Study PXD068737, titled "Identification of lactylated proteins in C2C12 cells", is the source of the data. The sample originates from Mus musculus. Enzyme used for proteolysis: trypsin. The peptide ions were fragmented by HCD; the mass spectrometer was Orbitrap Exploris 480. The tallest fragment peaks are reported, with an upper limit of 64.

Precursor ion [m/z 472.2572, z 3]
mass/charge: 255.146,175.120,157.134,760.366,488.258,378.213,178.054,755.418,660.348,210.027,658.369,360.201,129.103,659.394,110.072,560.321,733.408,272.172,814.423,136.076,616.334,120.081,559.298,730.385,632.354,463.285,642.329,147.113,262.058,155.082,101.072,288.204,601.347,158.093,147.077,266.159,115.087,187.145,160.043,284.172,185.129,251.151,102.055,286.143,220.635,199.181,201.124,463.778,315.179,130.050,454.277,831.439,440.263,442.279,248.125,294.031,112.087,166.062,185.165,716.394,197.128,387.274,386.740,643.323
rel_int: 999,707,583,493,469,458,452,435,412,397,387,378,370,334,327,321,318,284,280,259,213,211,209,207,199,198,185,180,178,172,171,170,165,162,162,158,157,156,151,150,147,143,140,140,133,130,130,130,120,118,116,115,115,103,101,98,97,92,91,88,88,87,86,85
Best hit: SARPFTPGLQGQR
P(correct): 99%
PTMs: none
Theoretical neutral mass: 1413.7477 Da
Share of listed intensity explained: 33%
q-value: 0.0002
From protein: Synaptopodin 2-like protein (Synpo2l, Q8BWB1)
Residues: 464-476
Species: Mus musculus
Fragment assignments:
* 101.07 = imm. Q
* 112.09 = imm. R-17
* 120.08 = imm. F
* 158.09 = b3^2+
* 175.12 = y1
* 315.18 = b3
* 360.20 = y3
* 378.21 = y7^2+
* 488.26 = y4
* 559.30 = b5
* 601.35 = y5
* 632.35 = a6
* 643.32 = b6-17
* 658.37 = y6
* 660.35 = b6
* 755.42 = y7
* 814.42 = b8